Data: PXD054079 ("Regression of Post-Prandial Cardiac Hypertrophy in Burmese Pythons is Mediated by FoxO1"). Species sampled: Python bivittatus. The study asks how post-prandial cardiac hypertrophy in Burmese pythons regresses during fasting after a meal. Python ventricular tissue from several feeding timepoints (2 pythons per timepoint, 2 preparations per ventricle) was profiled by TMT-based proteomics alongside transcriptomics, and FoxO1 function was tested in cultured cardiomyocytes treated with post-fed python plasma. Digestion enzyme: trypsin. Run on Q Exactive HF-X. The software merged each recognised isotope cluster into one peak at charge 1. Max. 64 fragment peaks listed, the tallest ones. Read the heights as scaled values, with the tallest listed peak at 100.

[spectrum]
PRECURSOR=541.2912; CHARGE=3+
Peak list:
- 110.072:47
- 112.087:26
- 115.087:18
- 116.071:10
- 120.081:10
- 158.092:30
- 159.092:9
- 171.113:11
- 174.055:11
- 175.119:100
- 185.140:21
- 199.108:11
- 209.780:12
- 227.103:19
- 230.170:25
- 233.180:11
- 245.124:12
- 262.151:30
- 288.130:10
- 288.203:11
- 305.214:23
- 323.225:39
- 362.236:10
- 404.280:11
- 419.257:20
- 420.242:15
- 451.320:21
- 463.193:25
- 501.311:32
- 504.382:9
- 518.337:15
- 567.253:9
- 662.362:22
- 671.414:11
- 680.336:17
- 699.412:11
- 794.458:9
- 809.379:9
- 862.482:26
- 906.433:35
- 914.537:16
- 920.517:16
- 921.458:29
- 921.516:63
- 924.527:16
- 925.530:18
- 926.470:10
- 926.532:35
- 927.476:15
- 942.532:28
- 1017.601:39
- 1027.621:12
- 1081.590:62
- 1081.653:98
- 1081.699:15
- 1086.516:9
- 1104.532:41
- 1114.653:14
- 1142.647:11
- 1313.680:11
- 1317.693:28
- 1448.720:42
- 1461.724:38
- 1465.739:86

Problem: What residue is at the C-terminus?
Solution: Arginine, symbol R.

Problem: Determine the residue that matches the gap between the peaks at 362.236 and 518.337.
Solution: The distance between the peaks is 156.101, which fits the residue mass of arginine (R), 156.101.

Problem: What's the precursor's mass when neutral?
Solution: That works out to 1620.852 Da: (m/z − 1.00728) × 3.

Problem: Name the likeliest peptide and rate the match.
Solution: (tmtpro)-GRPTPEISW(diox)SR
ID confidence: 0.90

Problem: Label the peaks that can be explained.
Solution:
mz,ion
112.09,R-NH3 immonium
158.09,y1-NH3
159.09,W immonium
175.12,y1
245.12,y2-NH3
262.15,y2
305.21,tag ion
362.24,b1
463.19,y3-NH3
501.31,b2-NH3
518.34,b2
567.25,y4
680.34,y5
699.41,b4-NH3
809.38,y6
906.43,y7
914.54,a6
924.53,b6-H2O
925.53,b6-H2O+i
942.53,b6
1086.52,y9-H2O
1104.53,y9
1114.65,a8
1142.65,b8

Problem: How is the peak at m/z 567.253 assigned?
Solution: The peak at m/z 567.253 is the ion y4, which here means the last 4 residues (SWSR), charge 1+.